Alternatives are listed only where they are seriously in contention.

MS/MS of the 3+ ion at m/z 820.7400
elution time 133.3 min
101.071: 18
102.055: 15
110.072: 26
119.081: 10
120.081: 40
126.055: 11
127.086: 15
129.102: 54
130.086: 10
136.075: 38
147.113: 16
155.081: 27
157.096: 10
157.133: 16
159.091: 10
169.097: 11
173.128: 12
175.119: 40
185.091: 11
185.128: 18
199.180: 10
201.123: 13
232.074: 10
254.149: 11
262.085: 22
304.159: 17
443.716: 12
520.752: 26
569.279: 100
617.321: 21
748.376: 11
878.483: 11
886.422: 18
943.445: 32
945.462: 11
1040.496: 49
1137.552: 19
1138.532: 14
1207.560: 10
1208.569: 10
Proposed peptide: QLLHLC[Carbamidomethyl]LQDGGSPPGPGDLAEER picked at isotope +1 (90%)
PTMs: carbamidomethylation on C6; Calculated mass: 2458.1911 Da; Explained intensity: 64%; Bond coverage: 8 of 22; Species: Homo sapiens; Precursor neutral mass: 2459.198 Da (M+1 peak)
Fragment ions:
175.119  y1
304.159  y2
617.321  y5
886.422  y8
443.716  y8++
943.445  y9
1040.496  y10
520.752  y10++
1137.552  y11
569.279  y11++
878.483  b7
1207.560  y12-NH3
748.376  b6-NH3
101.071  a1
127.086  internal PG-CO
155.081  internal PG
157.096  internal SP-CO
157.133  internal LA-CO
185.091  internal SP
185.128  internal LA
102.055  immonium E
110.072  immonium H
1208.569  y12-NH3 M+1

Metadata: In terms of species, the sample is from Homo sapiens. Experimental condition: material: peripheral blood mononuclear cells; treatment: untreated control; extract: nuclear proteins; method: Q Exactive LC-MS/MS. Peptides were produced with trypsin as the protease. Method used for fragmentation: HCD.